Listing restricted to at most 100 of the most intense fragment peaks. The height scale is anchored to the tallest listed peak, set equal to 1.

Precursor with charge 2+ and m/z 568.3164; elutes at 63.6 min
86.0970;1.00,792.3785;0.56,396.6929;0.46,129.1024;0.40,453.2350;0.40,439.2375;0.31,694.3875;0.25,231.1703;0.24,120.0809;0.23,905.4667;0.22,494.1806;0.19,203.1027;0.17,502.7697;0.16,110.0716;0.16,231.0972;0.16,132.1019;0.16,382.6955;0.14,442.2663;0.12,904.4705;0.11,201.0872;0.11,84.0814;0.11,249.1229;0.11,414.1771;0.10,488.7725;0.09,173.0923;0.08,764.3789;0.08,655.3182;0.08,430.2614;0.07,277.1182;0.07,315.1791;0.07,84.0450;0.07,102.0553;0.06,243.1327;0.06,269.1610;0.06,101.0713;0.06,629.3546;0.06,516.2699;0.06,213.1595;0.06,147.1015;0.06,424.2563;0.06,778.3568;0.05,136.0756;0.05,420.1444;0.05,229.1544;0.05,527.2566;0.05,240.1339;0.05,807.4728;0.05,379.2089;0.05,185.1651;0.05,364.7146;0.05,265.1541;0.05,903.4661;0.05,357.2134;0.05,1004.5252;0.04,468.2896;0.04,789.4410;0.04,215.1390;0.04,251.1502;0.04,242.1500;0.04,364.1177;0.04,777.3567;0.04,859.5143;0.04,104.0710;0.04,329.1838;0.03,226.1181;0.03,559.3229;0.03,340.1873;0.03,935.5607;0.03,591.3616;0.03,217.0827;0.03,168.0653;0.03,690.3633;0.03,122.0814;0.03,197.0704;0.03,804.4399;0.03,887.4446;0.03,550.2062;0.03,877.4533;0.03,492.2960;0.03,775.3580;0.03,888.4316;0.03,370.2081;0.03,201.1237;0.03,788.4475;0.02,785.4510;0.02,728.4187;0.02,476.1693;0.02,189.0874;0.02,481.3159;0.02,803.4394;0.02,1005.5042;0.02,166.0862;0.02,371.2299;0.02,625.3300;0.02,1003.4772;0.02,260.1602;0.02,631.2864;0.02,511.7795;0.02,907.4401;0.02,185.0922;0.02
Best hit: FEHIQHIVI
Match probability: 0.99
PTMs: none
Chemical formula: C54H82N14O13
Theoretical neutral mass: 1134.6186 Da
Precursor error: -0.3 ppm
Matched intensity: 53%
Bonds covered: 7 of 8
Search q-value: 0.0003
Neutral mass: 1134.618 Da
Ion assignments: {"y_1": 132.1019, "y_2": 231.1703, "y_4": 481.3159, "y_7": 859.5143, "y_7²⁺": 430.2614, "b_2": 277.1182, "b_3": 414.1771, "b_4": 527.2566, "b_5": 655.3182, "b_6": 792.3785, "b_6²⁺": 396.6929, "b_7": 905.4667, "b_7²⁺": 453.2350, "b_8": 1004.5252, "b_8²⁺": 502.7697, "y_2-H2O": 213.1595, "b_6-NH3": 775.3580, "b_7-H2O": 887.4446, "b_7-NH3": 888.4316, "a_2": 249.1229, "a_6": 764.3789, "int. IQ": 242.1500, "int. HI": 251.1502, "int. HIQ": 379.2089, "int. IQHI": 492.2960, "int. HIQH": 516.2699, "E-H2O immonium": 84.0450, "L/I immonium": 86.0970, "Q immonium": 101.0713, "E immonium": 102.0553, "H immonium": 110.0716, "F immonium": 120.0809}
Likely co-fragmented peptide: AEKLPNLTHL (2+), giving b_2 201.0872, y_2 269.1610, b_3 329.1838, y_3 370.2081, b_4 442.2663, y_6 694.3875, y_7 807.4728, y_8 935.5607

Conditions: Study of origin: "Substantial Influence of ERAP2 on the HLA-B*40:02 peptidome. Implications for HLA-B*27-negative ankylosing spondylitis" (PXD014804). Source organism: Homo sapiens. Conditions of this sample: strain: HMy2.C1R transfected with HLA-B*40:02; material: B lymphoblastoid cells; extract: HLA class I-bound peptides (W6/32 immunoaffinity, acid elution). Digestion protocol: none (no protease). The instrument was Q Exactive, and the fragmentation method was HCD.